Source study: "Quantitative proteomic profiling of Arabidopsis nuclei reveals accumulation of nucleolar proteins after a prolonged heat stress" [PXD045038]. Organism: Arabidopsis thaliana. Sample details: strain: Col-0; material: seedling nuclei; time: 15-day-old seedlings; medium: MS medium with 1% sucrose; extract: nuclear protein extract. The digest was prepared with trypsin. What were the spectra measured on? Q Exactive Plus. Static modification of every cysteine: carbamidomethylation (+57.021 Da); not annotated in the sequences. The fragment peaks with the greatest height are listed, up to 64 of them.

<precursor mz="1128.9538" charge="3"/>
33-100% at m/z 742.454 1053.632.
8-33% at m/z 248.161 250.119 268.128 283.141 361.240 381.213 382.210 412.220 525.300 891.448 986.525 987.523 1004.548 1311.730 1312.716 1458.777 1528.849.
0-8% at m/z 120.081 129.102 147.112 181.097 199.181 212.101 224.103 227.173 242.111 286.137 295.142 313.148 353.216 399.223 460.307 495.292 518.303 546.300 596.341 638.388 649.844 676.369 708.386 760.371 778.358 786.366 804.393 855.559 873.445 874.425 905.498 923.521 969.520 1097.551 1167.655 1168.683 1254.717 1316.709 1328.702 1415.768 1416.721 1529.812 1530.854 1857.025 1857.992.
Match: LITSFNSQLPGSAVLPSTLFGSNPTIPNAVLTK
Posterior probability: 0.99
Could also be: nothing close
Molecular formula: C154H250N38O47 | Theoretical neutral mass: 3383.8341 Da | Explained intensity: 73% | Backbone bonds with an ion: 17 of 32 | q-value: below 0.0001
Peak identities: imm. F = 120.081, y1-H2O = 129.102, y1 = 147.112, a2 = 199.181, b2 = 227.173, y2 = 248.161, internal-PNA = 283.141, internal-NPT-H2O = 295.142, internal-NPT = 313.148, y3 = 361.240, internal-PNAV = 382.210, internal-LPST = 399.223, internal-PGSAV = 412.220, y4 = 460.307, internal-PNAVL = 495.292, internal-PGSAVL = 525.300, internal-PNAVLT = 596.341, b6 = 676.369, y7 = 742.454, b8-H2O = 873.445, b8-NH3 = 874.425, b8 = 891.448, b9-H2O = 986.525, b9-NH3 = 987.523, b9 = 1004.548, y10 = 1053.632, y11 = 1167.655, y12 = 1254.717, y13 = 1311.730, b13 = 1316.709, b14 = 1415.768, y14 = 1458.777, b15 = 1528.849, y18 = 1857.025